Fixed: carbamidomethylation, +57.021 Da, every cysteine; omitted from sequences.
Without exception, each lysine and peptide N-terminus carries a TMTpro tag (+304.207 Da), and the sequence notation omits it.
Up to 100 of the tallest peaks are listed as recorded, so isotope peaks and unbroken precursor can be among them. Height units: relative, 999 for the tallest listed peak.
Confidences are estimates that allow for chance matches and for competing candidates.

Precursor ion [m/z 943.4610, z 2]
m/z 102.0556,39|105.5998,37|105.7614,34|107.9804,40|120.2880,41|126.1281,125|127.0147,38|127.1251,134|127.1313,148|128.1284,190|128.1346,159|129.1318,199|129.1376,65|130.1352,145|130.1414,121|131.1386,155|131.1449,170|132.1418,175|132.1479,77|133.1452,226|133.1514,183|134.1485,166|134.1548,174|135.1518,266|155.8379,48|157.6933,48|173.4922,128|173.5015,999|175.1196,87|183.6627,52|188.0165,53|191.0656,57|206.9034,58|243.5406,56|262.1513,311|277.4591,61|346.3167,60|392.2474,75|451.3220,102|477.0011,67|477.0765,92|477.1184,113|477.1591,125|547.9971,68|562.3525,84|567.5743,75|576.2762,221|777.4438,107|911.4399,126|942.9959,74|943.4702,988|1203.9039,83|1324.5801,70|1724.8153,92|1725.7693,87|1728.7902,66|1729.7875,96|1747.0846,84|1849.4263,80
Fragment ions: 126.1281 tag reporter; 127.1251 tag reporter; 127.1313 tag reporter; 128.1284 tag reporter; 128.1346 tag reporter; 129.1318 tag reporter; 129.1376 tag reporter; 130.1352 tag reporter; 130.1414 tag reporter; 131.1386 tag reporter; 131.1449 tag reporter; 132.1418 tag reporter; 132.1479 tag reporter; 133.1452 tag reporter; 133.1514 tag reporter; 134.1485 tag reporter; 134.1548 tag reporter; 135.1518 tag reporter; 175.1196 y(1); 262.1513 y(2); 392.2474 b(1); 562.3525 b(3); 576.2762 y(5); 777.4438 b(5); 943.4702 prec²⁺; 1324.5801 y(12)
Proposed sequence: SGLSQSMSIDAQDSR - 90%
Modifications: only the fixed ones; Formula: C69[13C]7H129N21[15N]2O30S; Calculated mass: 1884.9172 Da; Error: -5.2 ppm; Share of listed intensity explained: 60%; Bond coverage: 6 of 14; Protein match: Cordon-bleu protein-like 1 (Cobll1, Q3UMF0); Organism: Mus musculus; Neutral mass: 1884.907 Da; Residues whose order the peaks leave open: G2-L3, S4-Q5, S6-D10, A11-D13

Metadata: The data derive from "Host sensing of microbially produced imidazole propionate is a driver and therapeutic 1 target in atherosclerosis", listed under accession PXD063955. The sample was prepared from Mus musculus. The protein sample was treated with trypsin for digestion. Note that the data were acquired on Orbitrap Fusion with HCD fragmentation.